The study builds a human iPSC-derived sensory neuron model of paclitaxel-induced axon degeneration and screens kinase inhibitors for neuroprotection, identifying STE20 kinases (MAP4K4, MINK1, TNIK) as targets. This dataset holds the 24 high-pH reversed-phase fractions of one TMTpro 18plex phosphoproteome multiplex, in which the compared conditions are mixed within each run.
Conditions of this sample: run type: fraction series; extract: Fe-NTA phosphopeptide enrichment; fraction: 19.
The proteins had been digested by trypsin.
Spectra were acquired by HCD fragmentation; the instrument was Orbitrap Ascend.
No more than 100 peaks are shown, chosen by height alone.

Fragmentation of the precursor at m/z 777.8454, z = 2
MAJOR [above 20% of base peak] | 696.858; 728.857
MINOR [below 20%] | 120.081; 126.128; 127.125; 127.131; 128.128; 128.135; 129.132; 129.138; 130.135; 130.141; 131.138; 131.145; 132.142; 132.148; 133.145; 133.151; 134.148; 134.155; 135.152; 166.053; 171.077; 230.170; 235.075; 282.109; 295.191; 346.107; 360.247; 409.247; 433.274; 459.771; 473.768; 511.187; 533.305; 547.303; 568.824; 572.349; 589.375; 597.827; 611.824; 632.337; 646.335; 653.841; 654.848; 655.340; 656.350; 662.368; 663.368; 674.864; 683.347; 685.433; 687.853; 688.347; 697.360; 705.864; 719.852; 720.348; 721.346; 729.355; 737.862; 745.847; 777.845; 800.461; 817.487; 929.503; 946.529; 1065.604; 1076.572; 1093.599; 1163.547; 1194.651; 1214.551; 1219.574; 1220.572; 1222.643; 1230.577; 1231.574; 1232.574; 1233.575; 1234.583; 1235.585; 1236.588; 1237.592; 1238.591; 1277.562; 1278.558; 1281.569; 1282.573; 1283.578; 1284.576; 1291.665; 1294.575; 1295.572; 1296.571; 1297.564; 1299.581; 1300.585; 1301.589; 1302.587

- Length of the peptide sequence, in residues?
  The peptide is 9 residues long.

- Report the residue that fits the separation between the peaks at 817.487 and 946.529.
  Gap of 129.042 observed, consistent with residue mass 129.043 for glutamate (E).

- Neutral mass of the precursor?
  It comes to 1553.676 Da, via (m/z − 1.00728) × 2.

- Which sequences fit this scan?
  #1 (tmtpro)-QRIDEFES(ph)M(ox): very high

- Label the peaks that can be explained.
  120.08 → F immonium
126.13 → reporter ion
127.13 → reporter ion
127.13 → reporter ion
128.13 → reporter ion
128.14 → reporter ion
129.13 → reporter ion
129.14 → reporter ion
130.14 → reporter ion
130.14 → reporter ion
131.14 → reporter ion
131.15 → reporter ion
132.14 → reporter ion
132.15 → reporter ion
133.15 → reporter ion
133.15 → reporter ion
134.15 → reporter ion
134.16 → reporter ion
135.15 → reporter ion
166.05 → y1
235.08 → y2-H3PO4
409.25 → b4^2+
433.27 → b1
473.77 → b5^2+
511.19 → y4-H3PO4
547.30 → b6^2+
572.35 → b2-NH3
589.38 → b2
611.82 → b7^2+
646.34 → b8-H3PO4^2+
685.43 → b3-NH3
728.86 → prec-H3PO4^2+
729.36 → prec-H3PO4^2+ iso1
745.85 → prec-CH4SO^2+
777.85 → prec^2+
800.46 → b4-NH3
817.49 → b4
929.50 → b5-NH3
946.53 → b5
1065.60 → a6
1076.57 → b6-NH3
1093.60 → b6
1194.65 → a7
1222.64 → b7
1291.67 → b8-H3PO4

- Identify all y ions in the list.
  y1.

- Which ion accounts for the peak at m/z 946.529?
  m/z 946.529 is labelled b5, which refers to the first 5 residues (QRIDE), charge 1+.